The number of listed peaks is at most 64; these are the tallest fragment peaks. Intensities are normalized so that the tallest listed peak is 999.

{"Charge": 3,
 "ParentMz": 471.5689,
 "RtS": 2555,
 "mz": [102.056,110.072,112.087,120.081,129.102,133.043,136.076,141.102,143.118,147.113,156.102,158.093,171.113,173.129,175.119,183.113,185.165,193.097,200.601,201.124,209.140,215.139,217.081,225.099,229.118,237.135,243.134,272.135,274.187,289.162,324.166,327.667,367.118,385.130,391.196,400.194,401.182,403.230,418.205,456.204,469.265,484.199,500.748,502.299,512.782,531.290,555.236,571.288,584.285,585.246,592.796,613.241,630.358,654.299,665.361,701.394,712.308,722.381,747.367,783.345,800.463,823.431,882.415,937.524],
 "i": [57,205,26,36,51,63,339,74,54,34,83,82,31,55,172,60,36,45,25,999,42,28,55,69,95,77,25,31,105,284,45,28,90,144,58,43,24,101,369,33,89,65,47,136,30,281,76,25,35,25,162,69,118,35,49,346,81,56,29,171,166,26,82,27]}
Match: DIC[+57.0215]SHVAVIEGGR
Conf.: 99%
Formula: C58H97N19O20S | Precursor mass error: -2.1 ppm | Explained intensity: 74% | Bond coverage: 10 of 12 | From protein: Cell division ATP-binding protein FtsE (Pden_4306, A1BA26) | Order taken from the database: D1-I2
Matched peaks:
a2 201.124
y4 418.205
y7 701.394
y3 289.162
y5 531.290
H immonium 110.072
y1 175.119
b7 783.345
y8 800.463
y11^2 592.796
internal-C[+57.0215]SH 385.130
y6 630.358
b2 229.118
internal-C[+57.0215]SH-H2O 367.118
y9^2 469.265
y1-NH3 158.093
b8 882.415
b6 712.308
internal-HV 237.135
internal-SH 225.099
b5 613.241
internal-C[+57.0215]SHV 484.199
C(cam) immonium 133.043
E immonium 102.056
internal-VA-CO 143.118
internal-SHV 324.166
y4-H2O 400.194
internal-HV-CO 209.140
y11-NH3^2 584.285
internal-VA 171.113
y3-NH3 272.135
y10^2 512.782
internal-IE-CO 215.139
y9 937.524
R-NH3 immonium 112.087
internal-IE 243.134
y4-H2O^2 200.601
a5 585.246
y4-NH3 401.182
Looks chimeric with: KDFPTTGYVEVR (3+), giving y2 274.187, b3 391.196, y3 403.230, y4 502.299, y5 665.361, y6 722.381, b7 747.367, y7 823.431

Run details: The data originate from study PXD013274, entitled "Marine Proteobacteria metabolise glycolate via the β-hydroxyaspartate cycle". In terms of species, the sample is from Paracoccus denitrificans PD1222. The sample: strain: PD1222; material: cells; time: mid-exponential phase; extract: SDS lysate, tryptic peptides (SP3). Protein digestion was performed with trypsin. Acquisition instrument: Q Exactive.